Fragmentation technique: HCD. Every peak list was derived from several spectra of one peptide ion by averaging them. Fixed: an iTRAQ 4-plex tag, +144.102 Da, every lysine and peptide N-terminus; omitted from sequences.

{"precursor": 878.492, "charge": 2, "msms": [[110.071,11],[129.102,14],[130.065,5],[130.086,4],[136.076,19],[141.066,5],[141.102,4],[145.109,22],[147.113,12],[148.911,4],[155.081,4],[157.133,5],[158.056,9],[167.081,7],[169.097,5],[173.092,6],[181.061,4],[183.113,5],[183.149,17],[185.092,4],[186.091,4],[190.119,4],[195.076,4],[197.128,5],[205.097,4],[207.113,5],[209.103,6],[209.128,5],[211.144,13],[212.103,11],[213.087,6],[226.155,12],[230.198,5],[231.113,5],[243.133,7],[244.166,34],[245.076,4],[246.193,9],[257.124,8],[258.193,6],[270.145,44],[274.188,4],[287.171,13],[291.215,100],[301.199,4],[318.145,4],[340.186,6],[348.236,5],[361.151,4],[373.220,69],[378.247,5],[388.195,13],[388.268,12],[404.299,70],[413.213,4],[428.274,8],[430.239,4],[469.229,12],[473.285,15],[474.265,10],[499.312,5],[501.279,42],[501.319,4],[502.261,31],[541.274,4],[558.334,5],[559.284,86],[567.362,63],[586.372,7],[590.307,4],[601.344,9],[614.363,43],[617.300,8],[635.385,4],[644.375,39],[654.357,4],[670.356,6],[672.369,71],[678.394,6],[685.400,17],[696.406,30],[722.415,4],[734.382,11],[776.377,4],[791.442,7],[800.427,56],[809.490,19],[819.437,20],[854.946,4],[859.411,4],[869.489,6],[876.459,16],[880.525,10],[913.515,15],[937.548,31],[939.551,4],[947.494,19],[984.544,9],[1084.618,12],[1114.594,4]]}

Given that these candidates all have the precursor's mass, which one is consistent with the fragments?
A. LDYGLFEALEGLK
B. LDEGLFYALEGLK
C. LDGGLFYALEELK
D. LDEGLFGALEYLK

Option D. Number of matched b and y ions: 4 for A, 10 for B, 6 for C and 16 for D.

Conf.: very high
Matched peaks: 291.215 (y1), 404.299 (y2), 567.362 (y3), 696.406 (y4), 809.490 (y5), 880.525 (y6), 937.548 (y7), 1084.618 (y8), 258.193 (b1), 373.220 (b2), 502.261 (b3), 559.284 (b4), 672.369 (b5), 819.437 (b6), 876.459 (b7), 947.494 (b8), 274.188 (y1-NH3), 678.394 (y4-H2O), 541.274 (b4-H2O), 654.357 (b5-H2O), 230.198 (a1), 474.265 (a3), 644.375 (a5), 791.442 (a6), 869.489 (precursor-H2O(2+)), 205.097 (internal FG), 243.133 (internal LE), 245.076 (internal DE), 136.076 (imm. Y), 145.109 (cleaved tag)